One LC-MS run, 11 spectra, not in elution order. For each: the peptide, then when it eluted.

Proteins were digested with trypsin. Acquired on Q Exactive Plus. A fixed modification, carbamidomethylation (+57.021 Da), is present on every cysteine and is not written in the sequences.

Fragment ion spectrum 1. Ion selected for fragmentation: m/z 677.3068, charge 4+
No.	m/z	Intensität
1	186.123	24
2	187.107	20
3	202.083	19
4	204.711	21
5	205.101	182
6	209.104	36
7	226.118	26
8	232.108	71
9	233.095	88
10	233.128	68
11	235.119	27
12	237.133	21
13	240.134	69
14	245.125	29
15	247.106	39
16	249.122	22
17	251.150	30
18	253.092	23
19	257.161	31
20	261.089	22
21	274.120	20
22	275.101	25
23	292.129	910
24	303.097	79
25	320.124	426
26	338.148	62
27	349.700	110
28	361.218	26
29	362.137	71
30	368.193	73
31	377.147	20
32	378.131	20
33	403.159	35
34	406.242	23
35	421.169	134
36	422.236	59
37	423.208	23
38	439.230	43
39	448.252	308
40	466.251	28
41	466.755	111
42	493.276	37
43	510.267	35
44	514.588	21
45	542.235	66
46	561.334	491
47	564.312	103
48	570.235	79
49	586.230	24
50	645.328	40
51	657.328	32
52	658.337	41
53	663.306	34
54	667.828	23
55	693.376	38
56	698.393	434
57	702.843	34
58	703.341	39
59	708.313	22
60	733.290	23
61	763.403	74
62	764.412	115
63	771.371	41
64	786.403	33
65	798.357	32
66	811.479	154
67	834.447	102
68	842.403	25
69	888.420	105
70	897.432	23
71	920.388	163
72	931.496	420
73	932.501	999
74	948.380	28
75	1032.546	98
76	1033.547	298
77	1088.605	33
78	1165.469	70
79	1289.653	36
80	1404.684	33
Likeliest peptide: TMEAHPYSTM[+15.9949]HN[+0.9840]SNNYLHLSVSR
Confidence: fairly confident, 85%
Other possibilities: TMEAH[+15.9949]PYSTMHN[+0.9840]SNNYLHLSVSR (doubtful, 5%)
Peaks accounted for under the best match: y5 = 561.334; y6 = 698.393; y4 = 448.252; a2 = 205.101; y7 = 811.479; y6++ = 349.700; b2 = 233.095; b5 = 570.235; b3 = 362.137; b10 = 1165.469; a5 = 542.235; EAH internal = 338.148; y13++ = 771.371; y11++ = 645.328; y12++ 13C = 703.341; y11 = 1289.653; y12++ = 702.843; y12 = 1404.684; y2-NH3 = 245.125; b16++ = 948.380; y3 = 361.218; y7++ = 406.242; y13+++ = 514.588
RT (min): 80.2

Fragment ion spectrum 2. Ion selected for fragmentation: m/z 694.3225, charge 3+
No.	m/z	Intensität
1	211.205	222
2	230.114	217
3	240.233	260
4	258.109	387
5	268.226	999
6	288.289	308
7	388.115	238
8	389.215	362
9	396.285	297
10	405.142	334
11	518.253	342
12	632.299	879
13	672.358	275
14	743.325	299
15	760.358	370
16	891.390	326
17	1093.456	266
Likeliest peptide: [+210.1984]-GQEM[+15.9949]STQSDMQNENQK
Confidence: fairly confident, 85%
Peaks accounted for: b1 = 268.226; y5 = 632.299; QE internal = 258.109; y6 = 760.358; y3 = 389.215; y4 = 518.253; QEM[+15.9949] internal = 405.142; y7 = 891.390; y6-NH3 = 743.325; b2 = 396.285; b4 = 672.358; y9 = 1093.456; a1 = 240.233; TQ internal = 230.114
RT (min): 174.9

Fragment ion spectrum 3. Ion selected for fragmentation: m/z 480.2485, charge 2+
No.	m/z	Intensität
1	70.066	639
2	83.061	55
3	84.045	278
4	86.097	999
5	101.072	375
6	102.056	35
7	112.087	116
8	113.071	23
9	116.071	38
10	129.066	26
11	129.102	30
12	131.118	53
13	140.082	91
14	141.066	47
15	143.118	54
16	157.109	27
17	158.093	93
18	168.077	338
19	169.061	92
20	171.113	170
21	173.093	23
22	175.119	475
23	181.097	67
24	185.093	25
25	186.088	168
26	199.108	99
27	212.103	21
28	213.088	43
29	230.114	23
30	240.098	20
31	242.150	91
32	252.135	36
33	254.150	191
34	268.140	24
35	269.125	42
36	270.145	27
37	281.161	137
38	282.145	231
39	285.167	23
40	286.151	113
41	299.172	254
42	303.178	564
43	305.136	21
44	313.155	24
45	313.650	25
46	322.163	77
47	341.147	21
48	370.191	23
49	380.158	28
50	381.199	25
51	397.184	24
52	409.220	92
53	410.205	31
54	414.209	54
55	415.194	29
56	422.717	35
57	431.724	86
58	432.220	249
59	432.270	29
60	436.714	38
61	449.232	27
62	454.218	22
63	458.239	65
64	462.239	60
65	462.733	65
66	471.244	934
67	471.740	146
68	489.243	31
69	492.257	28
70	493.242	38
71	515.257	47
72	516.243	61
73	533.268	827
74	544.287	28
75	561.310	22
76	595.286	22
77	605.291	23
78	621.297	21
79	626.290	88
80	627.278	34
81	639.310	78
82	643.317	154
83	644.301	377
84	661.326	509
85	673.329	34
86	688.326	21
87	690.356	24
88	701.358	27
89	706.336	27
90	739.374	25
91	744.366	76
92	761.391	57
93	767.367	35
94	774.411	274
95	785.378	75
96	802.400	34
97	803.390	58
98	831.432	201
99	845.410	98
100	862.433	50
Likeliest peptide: QGLQTEQR
Confidence: confident, 99%
Peaks accounted for: imm(L/I) = 86.097; precursor-H2O++ = 471.244; y4 = 533.268; y2 = 303.178; y5 = 661.326; y1 = 175.119; y5-NH3 = 644.301; a1 = 101.072; b2-H2O = 168.077; imm(E-H2O) = 84.045; y6 = 774.411; b3 = 299.172; y3 = 432.220; b3-NH3 = 282.145; y7 = 831.432; GL internal = 171.113; b2 = 186.088; y5-H2O = 643.317; precursor-NH3++ = 471.740; b3-H2O = 281.161; imm(R-NH3) = 112.087; y2-NH3 = 286.151; a2 = 158.093; b2-NH3 = 169.061; b4-H2O = 409.220; LQ internal = 242.150; b6-H2O = 639.310; y5-H2O++ = 322.163; b7 = 785.378; y4-NH3 = 516.243; y3-H2O = 414.209; GL-CO internal = 143.118; y4-H2O = 515.257; b7-H2O = 767.367; imm(E) = 102.056; b4-NH3 = 410.205; y3-NH3 = 415.194; y1-H2O = 157.109; y2-H2O = 285.167; QT internal = 230.114; QT-H2O internal = 212.103
RT (min): 25.1

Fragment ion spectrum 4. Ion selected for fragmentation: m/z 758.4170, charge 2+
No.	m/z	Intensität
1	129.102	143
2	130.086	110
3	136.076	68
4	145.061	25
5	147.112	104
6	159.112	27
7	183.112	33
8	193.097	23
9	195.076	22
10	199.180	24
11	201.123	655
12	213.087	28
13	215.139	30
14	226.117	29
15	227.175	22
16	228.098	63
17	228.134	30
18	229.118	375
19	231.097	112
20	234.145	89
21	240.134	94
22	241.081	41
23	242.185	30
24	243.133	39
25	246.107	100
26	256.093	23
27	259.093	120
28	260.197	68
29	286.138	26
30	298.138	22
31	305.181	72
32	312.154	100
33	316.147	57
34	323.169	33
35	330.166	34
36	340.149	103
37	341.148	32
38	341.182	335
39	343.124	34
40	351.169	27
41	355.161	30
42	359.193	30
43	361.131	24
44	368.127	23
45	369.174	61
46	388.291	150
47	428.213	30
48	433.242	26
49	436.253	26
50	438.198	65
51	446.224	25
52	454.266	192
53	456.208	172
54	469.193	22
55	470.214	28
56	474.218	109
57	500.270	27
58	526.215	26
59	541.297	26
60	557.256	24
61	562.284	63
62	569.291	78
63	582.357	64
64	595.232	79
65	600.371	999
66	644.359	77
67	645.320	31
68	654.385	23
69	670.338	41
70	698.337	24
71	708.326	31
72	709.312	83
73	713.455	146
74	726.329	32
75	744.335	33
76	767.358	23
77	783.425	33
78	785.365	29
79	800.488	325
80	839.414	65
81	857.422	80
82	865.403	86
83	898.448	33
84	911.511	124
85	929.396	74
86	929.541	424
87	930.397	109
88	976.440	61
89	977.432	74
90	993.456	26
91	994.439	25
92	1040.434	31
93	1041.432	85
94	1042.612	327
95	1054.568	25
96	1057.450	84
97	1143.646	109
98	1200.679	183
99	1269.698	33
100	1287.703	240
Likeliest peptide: DLSGTLESIPDKLK
Confidence: confident, 99%
Peaks accounted for: y5 = 600.371; a2 = 201.123; b2 = 229.118; PDK internal = 341.182; y9 = 1042.612; y7 = 800.488; y12 = 1287.703; IPDK internal = 454.266; y11 = 1200.679; b5-H2O = 456.208; y3 = 388.291; y6 = 713.455; y1-H2O = 129.102; y8-H2O = 911.511; y1-NH3 = 130.086; b5 = 474.218; y10 = 1143.646; y1 = 147.112; LES-H2O internal = 312.154; SGT internal = 246.107; b6-H2O = 569.291; y12++ = 644.359; y2 = 260.197; y5-H2O = 582.357; SGT-H2O internal = 228.098; b3 = 316.147; LE internal = 243.133; LES internal = 330.166; y12-H2O = 1269.698; b9-H2O = 898.448; y2-H2O = 242.185; b4-H2O = 355.161; LSGT internal = 359.193; TL internal = 215.139; b8-H2O = 785.365; PD internal = 213.087; SG internal = 145.061; a5 = 446.224; b7-H2O = 698.337; b3-H2O = 298.138
RT (min): 120.3

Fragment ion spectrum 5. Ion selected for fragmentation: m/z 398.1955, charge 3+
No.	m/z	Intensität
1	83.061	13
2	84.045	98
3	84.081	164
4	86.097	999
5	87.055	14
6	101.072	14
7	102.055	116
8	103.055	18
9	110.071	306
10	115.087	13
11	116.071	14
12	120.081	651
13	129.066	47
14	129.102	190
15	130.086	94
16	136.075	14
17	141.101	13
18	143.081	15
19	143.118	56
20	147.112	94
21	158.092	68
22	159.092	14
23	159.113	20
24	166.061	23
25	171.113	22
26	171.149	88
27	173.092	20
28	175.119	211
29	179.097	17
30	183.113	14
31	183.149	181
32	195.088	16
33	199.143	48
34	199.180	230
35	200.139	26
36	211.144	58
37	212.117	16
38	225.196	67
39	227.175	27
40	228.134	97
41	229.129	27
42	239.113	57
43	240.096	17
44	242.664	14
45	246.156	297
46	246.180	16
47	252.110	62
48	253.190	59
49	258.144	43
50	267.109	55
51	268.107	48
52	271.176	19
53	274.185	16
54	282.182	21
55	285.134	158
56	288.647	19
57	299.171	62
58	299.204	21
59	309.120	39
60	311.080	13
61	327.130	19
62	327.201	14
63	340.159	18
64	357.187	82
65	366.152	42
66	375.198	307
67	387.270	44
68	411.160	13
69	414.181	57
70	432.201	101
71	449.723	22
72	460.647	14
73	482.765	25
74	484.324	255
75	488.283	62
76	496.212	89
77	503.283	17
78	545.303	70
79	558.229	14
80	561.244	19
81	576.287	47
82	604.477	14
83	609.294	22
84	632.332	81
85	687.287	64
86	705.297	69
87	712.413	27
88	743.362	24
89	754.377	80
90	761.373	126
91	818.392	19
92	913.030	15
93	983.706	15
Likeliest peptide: FFHESGLEAR
Confidence: confident, 99%
Peaks accounted for: imm(L/I) = 86.097; imm(F) = 120.081; y3 = 375.198; imm(H) = 110.071; y2 = 246.156; y1 = 175.119; FH internal = 285.134; y7 = 761.373; imm(E) = 102.055; b3 = 432.201; imm(E-H2O) = 84.045; y3-H2O = 357.187; y6 = 632.332; y5 = 545.303; b6 = 705.297; y1-NH3 = 158.092; b6-H2O = 687.287; y4 = 488.283; HE-CO internal = 239.113; GL-CO internal = 143.118; HE internal = 267.109; SGL internal = 258.144; y2-NH3 = 229.129; y7-H2O = 743.362; GL internal = 171.113; y8++ = 449.723; b4 = 561.244; y3-H2O++ = 179.097; HESG internal = 411.160
RT (min): 59.1

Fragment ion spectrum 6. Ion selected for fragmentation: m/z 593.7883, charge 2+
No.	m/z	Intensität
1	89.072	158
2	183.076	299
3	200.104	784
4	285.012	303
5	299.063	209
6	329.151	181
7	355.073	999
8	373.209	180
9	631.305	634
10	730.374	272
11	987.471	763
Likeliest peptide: AQEQVGNSPEK
Confidence: confident, 99%
Peaks accounted for: b2 = 200.104; y9 = 987.471; y6 = 631.305; b2-NH3 = 183.076; y7 = 730.374; y3 = 373.209
RT (min): 22.6

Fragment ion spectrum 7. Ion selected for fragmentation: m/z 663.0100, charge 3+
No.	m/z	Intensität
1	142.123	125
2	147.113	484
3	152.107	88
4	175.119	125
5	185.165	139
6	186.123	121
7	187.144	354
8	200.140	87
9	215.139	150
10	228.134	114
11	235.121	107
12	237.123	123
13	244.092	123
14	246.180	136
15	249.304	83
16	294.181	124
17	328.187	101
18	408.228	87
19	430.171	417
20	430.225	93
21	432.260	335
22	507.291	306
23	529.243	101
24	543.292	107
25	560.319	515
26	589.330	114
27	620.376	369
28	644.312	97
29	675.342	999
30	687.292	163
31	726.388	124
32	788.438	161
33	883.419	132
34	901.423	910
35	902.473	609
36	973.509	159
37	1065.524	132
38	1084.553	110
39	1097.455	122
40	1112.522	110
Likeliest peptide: LTGKQEEDLANIN[+0.9840]QWVK
Confidence: fairly confident, 95%
Peaks accounted for: y5 = 675.342; b8 = 901.423; y7 = 902.473; y4 = 560.319; y1 = 147.113; N[+0.9840]QW internal = 430.171; a2 = 187.144; y3 = 432.260; y8 = 973.509; b2 = 215.139; y2 = 246.180; b8-H2O = 883.419; N[+0.9840]Q internal = 244.092; GK internal = 186.123; NI internal = 228.134; y4-NH3 = 543.292; N[+0.9840]QWV internal = 529.243; NI-CO internal = 200.140
RT (min): 93.0

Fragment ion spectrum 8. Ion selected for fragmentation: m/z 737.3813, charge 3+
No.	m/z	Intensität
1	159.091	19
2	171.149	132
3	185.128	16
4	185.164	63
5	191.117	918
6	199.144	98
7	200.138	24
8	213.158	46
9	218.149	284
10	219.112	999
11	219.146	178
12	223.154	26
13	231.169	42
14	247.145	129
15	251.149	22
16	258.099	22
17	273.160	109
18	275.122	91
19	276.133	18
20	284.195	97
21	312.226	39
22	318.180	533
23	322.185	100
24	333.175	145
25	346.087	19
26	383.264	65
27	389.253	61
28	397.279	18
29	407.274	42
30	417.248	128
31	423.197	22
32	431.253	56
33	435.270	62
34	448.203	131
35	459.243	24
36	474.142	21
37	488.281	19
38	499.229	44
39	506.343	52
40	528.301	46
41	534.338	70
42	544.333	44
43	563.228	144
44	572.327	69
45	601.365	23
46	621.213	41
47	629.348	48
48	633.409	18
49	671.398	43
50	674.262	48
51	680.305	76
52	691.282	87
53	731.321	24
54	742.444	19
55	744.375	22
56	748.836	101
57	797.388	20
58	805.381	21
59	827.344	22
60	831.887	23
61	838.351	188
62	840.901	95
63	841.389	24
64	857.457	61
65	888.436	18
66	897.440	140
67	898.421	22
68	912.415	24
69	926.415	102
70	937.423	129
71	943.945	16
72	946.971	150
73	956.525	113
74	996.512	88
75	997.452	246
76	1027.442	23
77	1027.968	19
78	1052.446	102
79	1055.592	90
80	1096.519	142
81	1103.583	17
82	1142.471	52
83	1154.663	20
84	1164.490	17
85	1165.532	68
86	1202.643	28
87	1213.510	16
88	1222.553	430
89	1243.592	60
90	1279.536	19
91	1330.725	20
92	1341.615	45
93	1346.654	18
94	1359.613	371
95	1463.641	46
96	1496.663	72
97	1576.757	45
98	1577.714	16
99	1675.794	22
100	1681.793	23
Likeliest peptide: AFVVIALHHGLDVFQDDDAK
Confidence: confident, 99%
Peaks accounted for: b2 = 219.112; a2 = 191.117; b3 = 318.180; y11 = 1222.553; y12 = 1359.613; y2 = 218.149; y7 = 838.351; y17++ = 946.971; y3 = 333.175; y5 = 563.228; y16++ = 897.440; VV-CO internal = 171.149; y4 = 448.203; FV internal = 247.145; y8 = 937.423; b4 = 417.248; y9 = 1052.446; y13++ = 748.836; ALH internal = 322.185; VV internal = 199.144; VIA internal = 284.195; y15++ = 840.901; HH internal = 275.122; y18++ = 996.512; y6 = 691.282; y12++ = 680.305; y13 = 1496.663; y10 = 1165.532; VVIA internal = 383.264; VI-CO internal = 185.164; IALH internal = 435.270; a4 = 389.253; y6-NH3 = 674.262; VI internal = 213.158; y12-H2O = 1341.615; VVI internal = 312.226; LH-CO internal = 223.154; ALHH internal = 459.243; y2-H2O = 200.138; b6 = 601.365; y15-H2O++ = 831.887; LH internal = 251.149; HGLD internal = 423.197; QDDD internal = 474.142; y14++ = 805.381; DDD internal = 346.087; VIAL internal = 397.279; FQ internal = 276.133; y16-H2O++ = 888.436; IA internal = 185.128
RT (min): 135.3

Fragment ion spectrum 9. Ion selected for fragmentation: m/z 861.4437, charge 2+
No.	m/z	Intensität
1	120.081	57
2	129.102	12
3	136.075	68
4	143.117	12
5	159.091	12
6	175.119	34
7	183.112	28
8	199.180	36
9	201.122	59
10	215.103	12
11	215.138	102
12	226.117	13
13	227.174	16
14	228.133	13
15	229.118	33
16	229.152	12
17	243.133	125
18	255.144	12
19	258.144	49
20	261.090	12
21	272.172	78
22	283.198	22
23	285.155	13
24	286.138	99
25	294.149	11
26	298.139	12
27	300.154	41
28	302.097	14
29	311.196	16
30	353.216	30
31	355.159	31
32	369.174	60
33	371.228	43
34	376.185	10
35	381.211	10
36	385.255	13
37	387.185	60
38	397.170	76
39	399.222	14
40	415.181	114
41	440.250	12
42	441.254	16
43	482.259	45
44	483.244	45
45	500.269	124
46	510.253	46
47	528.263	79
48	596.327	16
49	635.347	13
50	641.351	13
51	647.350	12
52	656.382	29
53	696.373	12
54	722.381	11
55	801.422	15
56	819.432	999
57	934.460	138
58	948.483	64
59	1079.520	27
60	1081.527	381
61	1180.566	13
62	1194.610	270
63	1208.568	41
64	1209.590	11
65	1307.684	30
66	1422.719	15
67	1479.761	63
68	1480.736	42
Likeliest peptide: IEGN[+0.9840]LIFDPSSYLPR
Confidence: confident, 99%
Peaks accounted for: y7 = 819.432; y9 = 1081.527; y10 = 1194.610; y8 = 934.460; b2 = 243.133; a5 = 500.269; b4 = 415.181; a2 = 215.138; GN[+0.9840]L internal = 286.138; b5 = 528.263; y2 = 272.172; b4-H2O = 397.170; imm(Y) = 136.075; a4 = 387.185; N[+0.9840]L-CO internal = 201.122; imm(F) = 120.081; b5-H2O = 510.253; b3 = 300.154; LI-CO internal = 199.180; y1 = 175.119; N[+0.9840]L internal = 229.118; y11 = 1307.684; LI internal = 227.174; y7-H2O = 801.422; y12 = 1422.719; EGN[+0.9840] internal = 302.097; GN[+0.9840]LI internal = 399.222; y5 = 635.347; y3 = 385.255; b6 = 641.351; y2-NH3 = 255.144; y6 = 722.381; IFD internal = 376.185
RT (min): 155.4

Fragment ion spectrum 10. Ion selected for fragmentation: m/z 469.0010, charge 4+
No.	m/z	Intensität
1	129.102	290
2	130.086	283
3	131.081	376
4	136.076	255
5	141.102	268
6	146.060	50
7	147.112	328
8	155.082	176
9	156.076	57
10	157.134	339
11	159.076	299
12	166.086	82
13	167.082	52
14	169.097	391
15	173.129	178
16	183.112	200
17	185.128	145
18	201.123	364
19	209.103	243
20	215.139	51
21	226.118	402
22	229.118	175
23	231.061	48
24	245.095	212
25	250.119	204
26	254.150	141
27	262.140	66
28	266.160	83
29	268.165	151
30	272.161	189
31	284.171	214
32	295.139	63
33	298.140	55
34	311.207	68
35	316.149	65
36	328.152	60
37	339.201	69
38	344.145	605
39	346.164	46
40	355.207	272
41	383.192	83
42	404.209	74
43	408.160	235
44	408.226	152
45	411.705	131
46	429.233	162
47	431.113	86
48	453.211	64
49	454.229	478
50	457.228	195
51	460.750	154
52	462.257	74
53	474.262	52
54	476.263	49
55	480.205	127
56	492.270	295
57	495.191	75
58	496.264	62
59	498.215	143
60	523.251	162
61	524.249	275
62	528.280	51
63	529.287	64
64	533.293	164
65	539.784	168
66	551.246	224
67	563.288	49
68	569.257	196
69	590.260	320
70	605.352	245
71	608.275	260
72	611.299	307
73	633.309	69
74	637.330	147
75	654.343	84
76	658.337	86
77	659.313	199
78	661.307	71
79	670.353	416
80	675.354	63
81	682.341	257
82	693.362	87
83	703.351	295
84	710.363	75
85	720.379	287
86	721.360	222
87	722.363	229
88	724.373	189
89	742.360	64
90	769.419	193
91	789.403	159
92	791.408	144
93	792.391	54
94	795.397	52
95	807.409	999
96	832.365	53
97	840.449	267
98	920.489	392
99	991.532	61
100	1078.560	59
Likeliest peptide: LDDLPGALSALSDLHAHK
Confidence: confident, 99%
Peaks accounted for: y7 = 807.409; b3 = 344.145; PGA internal = 226.118; y8 = 920.489; a2 = 201.123; y1 = 147.112; b6 = 611.299; y4 = 492.270; y6-NH3 = 703.351; y1-H2O = 129.102; y6 = 720.379; y1-NH3 = 130.086; y3 = 355.207; b7 = 682.341; y5 = 605.352; y2 = 284.171; b4 = 457.228; ALS internal = 272.161; b2 = 229.118; y10++ = 539.784; a4 = 429.233; y7-H2O = 789.403; y8++ = 460.750; LPG internal = 268.165; ALS-H2O internal = 254.150; a7 = 654.343; y2-H2O = 266.160; DLPG internal = 383.192; y7++ = 404.209; LPGA internal = 339.201; a3 = 316.149; SDLH internal = 453.211; y9++ = 496.264; y9 = 991.532; y10 = 1078.560; HAH internal = 346.164
RT (min): 125.5

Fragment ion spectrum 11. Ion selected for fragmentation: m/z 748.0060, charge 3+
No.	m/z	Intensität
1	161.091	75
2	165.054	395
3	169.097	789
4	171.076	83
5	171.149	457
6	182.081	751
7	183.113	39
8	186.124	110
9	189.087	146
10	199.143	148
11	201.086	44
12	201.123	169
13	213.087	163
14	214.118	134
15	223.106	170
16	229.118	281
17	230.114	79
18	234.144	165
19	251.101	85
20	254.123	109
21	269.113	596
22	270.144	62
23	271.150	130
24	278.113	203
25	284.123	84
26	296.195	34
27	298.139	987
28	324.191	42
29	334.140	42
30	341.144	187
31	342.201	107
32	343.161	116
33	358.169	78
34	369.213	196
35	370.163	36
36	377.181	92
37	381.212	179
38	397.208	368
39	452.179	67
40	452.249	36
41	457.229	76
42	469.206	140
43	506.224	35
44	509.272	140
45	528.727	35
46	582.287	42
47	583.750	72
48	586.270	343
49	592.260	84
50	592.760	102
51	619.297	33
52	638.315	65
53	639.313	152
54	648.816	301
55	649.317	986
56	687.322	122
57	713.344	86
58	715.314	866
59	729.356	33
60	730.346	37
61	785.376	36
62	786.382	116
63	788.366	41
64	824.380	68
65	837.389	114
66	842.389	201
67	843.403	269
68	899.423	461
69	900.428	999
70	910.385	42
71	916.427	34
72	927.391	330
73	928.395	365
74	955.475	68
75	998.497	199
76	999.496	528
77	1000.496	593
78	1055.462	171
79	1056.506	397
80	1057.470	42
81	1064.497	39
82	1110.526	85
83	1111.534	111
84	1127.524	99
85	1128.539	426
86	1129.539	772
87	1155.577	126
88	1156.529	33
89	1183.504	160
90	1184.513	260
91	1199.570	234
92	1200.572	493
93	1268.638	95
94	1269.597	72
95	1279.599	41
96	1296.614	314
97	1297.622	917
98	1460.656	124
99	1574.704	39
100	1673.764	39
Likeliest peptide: NRWEEPDQQLYNVEATSY
Confidence: confident, 99%
Peaks accounted for: y11-H2O = 1297.622; b5 = 715.314; y1 = 182.081; y2 = 269.113; y8-H2O = 928.395; b4 = 586.270; b7 = 927.391; b10 = 1296.614; b3++ = 229.118; PDQ internal = 341.144; b8 = 1055.462; b9 = 1183.504; PDQQ internal = 469.206; b2 = 271.150; a5 = 687.322; NVE internal = 343.161; b2-NH3 = 254.123; b9++ 13C = 592.760; YNV internal = 377.181; y2-H2O = 251.101; b9++ = 592.260; b3 = 457.229; b9-NH3++ = 583.750; b7-NH3 = 910.385; PDQQL internal = 582.287; y17++ = 1064.497; b11++ = 730.346; y3 = 370.163; YNVE internal = 506.224
RT (min): 108.1